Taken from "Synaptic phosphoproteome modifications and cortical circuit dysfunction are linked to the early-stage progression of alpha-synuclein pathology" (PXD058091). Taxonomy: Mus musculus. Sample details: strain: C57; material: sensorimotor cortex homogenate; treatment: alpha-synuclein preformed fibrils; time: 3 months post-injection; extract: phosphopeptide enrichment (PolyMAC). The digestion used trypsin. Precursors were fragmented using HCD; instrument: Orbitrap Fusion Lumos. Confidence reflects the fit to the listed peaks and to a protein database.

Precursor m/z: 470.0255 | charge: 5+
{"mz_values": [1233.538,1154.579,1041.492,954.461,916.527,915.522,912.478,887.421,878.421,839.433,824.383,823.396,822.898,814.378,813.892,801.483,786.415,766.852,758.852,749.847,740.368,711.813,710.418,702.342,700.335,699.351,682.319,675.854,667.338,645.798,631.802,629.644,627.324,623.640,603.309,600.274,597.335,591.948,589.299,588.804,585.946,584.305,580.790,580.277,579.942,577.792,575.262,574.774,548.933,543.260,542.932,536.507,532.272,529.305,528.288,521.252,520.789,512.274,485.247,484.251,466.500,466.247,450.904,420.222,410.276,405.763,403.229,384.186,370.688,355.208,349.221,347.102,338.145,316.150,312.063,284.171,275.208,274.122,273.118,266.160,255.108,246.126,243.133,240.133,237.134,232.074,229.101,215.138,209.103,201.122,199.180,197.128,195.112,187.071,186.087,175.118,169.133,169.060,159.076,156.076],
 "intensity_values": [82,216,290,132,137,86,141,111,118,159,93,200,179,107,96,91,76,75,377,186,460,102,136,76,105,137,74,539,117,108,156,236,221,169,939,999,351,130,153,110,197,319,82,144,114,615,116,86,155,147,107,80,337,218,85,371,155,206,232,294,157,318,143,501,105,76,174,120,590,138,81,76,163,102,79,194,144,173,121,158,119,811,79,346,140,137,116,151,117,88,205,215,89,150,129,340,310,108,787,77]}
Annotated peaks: 284.171 y2, 355.208 y3, 484.251 y4, 597.335 y5, 710.418 y6, 758.852 y13++, 822.898 y14++, 548.933 y14+++, 591.948 y15+++, 629.644 y16+++, 667.338 y17+++, 187.071 b2, 347.102 b3, 887.421 b8, 266.160 y2-H2O, 749.847 y13-H2O++, 813.892 y14-H2O++, 814.378 y14-NH3++, 878.421 y15-H2O++, 169.060 b2-H2O, 159.076 a2, 338.145 int. EAH, 823.396 y14++ isotope
Match: DAC(cam)IIEKGEEHC(cam)GHLIEAHK
Probability correct: 99%
Mass error: +0.8 ppm | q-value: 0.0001 | Organism: Mus musculus | Neutral mass: 2345.091 Da | Residues whose order the peaks leave open: D1-A2, E9-H14, H19-K20